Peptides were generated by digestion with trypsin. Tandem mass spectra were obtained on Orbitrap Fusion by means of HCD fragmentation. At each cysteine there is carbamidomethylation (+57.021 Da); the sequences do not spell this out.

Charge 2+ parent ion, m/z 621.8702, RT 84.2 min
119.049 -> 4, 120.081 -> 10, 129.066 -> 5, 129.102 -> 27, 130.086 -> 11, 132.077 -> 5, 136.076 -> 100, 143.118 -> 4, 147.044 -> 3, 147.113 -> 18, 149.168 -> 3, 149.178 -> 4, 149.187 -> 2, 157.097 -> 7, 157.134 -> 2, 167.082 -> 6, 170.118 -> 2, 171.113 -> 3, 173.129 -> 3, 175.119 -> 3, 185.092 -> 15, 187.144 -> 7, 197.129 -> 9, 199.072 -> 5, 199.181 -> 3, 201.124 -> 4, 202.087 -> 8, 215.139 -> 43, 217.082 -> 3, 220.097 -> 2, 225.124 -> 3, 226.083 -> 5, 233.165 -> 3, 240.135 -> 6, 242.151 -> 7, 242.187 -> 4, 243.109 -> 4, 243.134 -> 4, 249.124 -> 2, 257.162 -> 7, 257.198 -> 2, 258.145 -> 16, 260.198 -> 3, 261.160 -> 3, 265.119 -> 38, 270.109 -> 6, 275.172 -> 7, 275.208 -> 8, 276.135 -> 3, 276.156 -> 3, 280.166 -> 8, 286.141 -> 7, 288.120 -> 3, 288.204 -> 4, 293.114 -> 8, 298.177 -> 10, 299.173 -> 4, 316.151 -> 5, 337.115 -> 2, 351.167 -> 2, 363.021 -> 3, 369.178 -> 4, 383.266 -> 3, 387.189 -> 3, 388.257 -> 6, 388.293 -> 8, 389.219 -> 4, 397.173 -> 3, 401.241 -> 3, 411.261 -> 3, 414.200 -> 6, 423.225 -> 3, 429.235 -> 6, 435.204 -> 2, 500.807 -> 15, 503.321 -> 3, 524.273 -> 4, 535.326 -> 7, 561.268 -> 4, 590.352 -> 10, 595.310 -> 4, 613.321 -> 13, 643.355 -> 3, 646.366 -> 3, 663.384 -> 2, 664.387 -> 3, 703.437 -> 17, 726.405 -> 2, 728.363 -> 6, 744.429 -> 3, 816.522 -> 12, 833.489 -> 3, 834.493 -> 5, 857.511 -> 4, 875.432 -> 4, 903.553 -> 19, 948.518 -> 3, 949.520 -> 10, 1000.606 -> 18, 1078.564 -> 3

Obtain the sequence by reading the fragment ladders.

Precursor m/z 621.8702 at 2+ works out to 1241.726 Da neutral mass.

The y series is read from the C-terminus and starts from water plus a proton (19.018):
y1 147.113: +128.095 = K
y2 275.208: +128.095 = K
y3 388.293: +113.085 = L/I
y4 503.321: +115.028 = D
y5 590.352: +87.031 = S
y6 703.437: +113.085 = L/I
y7 816.522: +113.085 = L/I
y8 903.553: +87.031 = S
y9 1000.606: +97.053 = P
End of the y ladder to MH+: 242.13 = a mass that would fit E + L/I, or K + N

These steps get as far as <242.13>PSLLSDLKK, leaving the gaps open. Each L may be isoleucine.

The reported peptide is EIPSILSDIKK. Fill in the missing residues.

- EI: calculated 242.127, observed 242.13
Peptide mass: 1241.723 Da (calculated).

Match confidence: near certain
Assignments: {"129.102": "y1-H2O", "130.086": "y1-NH3", "147.113": "y1", "215.139": "a2", "225.124": "b2-H2O", "243.134": "b2", "257.198": "y2-H2O", "275.208": "y2", "280.166": "int IPS-H2O", "298.177": "int IPS", "316.151": "int LSD", "388.293": "y3", "401.241": "int SILS", "411.261": "int IPSI", "429.235": "int ILSD", "500.807": "y9++", "503.321": "y4", "590.352": "y5", "613.321": "int PSILSD", "703.437": "y6", "816.522": "y7", "903.553": "y8", "1000.606": "y9"}
Probable co-eluting peptide: YEDGLQFLQK (2+), giving y2 275.172, b2 293.114, y3 388.257, y4 535.326, y5 663.384, y7 833.489, y8 948.518